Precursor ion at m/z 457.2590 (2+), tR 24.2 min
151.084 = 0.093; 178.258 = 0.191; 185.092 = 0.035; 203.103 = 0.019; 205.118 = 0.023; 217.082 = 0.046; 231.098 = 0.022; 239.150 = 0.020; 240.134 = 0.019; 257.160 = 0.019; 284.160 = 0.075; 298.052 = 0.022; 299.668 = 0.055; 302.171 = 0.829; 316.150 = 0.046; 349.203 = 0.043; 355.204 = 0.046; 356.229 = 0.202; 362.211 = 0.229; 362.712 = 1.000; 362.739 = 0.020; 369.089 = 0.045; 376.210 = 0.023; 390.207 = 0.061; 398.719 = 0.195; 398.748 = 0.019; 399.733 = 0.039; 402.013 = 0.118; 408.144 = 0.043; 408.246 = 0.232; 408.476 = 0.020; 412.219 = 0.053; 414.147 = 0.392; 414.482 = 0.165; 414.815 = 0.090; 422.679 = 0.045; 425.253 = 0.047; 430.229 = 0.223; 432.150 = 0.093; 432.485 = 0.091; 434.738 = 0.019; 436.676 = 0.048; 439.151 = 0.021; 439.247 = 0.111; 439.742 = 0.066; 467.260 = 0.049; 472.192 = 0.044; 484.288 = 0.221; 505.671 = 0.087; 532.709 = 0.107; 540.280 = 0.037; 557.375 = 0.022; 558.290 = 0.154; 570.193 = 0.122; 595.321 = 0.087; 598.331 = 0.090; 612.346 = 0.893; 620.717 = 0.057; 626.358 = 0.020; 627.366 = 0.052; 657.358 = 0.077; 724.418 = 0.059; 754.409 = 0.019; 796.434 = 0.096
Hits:
  KQVQQPSV	confident
Modified residues: none; Calculated monoisotopic mass: 912.5029 Da; Bond coverage: 6 of 7; Precursor neutral mass: 912.503 Da; Residues whose order the peaks leave open: K1-Q2
Ions assigned:
y2	205.118
y3	302.171
y4	430.229
y5	558.290
y6	657.358
b2	257.160
b3	356.229
b4	484.288
b5	612.346
b6++	355.204
b7	796.434
b7++	398.719
y3-H2O	284.160
y4-H2O	412.219
y5-H2O	540.280
b2-H2O	239.150
b2-NH3	240.134
b4-NH3	467.260
b5-NH3	595.321
b7-NH3++	390.207
internal PS	185.092

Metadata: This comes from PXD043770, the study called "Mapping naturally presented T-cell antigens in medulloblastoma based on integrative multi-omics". Species: Homo sapiens. Sample conditions: material: brain tumor tissue; clinical group: medulloblastoma; extract: HLA class I immunoprecipitation (W6/32). The peptides were analyzed without enzymatic digestion. Precursors were fragmented using CID; instrument: Orbitrap Fusion Lumos.